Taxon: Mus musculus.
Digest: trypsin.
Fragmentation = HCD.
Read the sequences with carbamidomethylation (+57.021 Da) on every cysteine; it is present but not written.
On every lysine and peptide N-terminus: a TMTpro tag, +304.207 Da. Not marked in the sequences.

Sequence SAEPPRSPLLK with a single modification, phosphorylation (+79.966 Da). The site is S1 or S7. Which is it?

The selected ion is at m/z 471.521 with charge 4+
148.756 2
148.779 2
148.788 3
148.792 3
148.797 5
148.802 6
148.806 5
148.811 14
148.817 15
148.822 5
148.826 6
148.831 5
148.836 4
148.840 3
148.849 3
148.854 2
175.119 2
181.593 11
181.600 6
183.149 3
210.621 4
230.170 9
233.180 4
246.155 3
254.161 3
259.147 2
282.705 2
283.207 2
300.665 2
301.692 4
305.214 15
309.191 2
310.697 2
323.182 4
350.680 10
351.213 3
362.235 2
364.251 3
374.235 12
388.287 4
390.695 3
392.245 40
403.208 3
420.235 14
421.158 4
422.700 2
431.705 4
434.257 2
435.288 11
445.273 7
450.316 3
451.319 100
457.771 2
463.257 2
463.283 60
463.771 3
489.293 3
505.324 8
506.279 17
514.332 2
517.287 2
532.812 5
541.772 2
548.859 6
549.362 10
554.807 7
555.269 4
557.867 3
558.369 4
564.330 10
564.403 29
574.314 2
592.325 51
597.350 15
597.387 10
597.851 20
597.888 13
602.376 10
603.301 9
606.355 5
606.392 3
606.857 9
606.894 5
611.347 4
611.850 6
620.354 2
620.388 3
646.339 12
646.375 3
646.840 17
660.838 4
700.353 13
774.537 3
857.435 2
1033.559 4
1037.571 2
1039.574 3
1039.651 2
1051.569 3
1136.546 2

Position of the modification: S7. Written out: SAEPPRS(+79.97)PLLK. The evidence from b1 at 392.245, b2 at 463.283 and b3 at 592.325 fits S7 and not S1.

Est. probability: 99%
Assignments: y1 = 451.32; y2 = 564.40; y2²⁺ = 282.71; y4 = 774.54; y7²⁺ = 597.85; y8²⁺ = 646.38; b1 = 392.25; b2 = 463.28; b3 = 592.33; b7²⁺ = 555.27; y7-H3PO4²⁺ = 548.86; y8-H3PO4²⁺ = 597.39; b2-H2O = 445.27; b3-H2O = 574.31; b6-NH3²⁺ = 463.26; b7-H3PO4²⁺ = 506.28; b8-H3PO4²⁺ = 554.81; b9-H3PO4²⁺ = 611.35; a1 = 364.25; a2 = 435.29; a3 = 564.33; internal-PR = 254.16; internal-PPR = 351.21; internal-PRS(+79.97) = 421.16; whole tag = 305.21; y8-H3PO4²⁺ 13C = 597.89